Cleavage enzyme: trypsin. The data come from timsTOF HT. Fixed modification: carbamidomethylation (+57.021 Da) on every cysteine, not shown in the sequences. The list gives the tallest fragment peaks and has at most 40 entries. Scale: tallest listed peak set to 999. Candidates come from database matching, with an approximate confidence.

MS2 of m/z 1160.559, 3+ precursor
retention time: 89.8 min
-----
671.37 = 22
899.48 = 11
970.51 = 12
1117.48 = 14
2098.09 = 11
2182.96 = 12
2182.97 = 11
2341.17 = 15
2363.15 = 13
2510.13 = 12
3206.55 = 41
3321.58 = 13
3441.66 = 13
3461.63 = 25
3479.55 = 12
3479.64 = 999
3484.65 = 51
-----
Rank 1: SADPQDMSTALGWSTSNVVNVAGQAADLPDAAVAK plus a sodium ion in place of a proton (+21.982 Da), site not determined (confidence 40%); alternatively another sequence or form (confidence 60%)
Measured neutral mass: 3478.655 Da
Fragment ions: 671.37 = y7, 899.48 = y9, 970.51 = y10, 2098.09 = y22, 2182.97 = b21, 2341.17 = y24, 2510.13 = b25, 3206.55 = y32, 3321.58 = y33, 3479.64 = precursor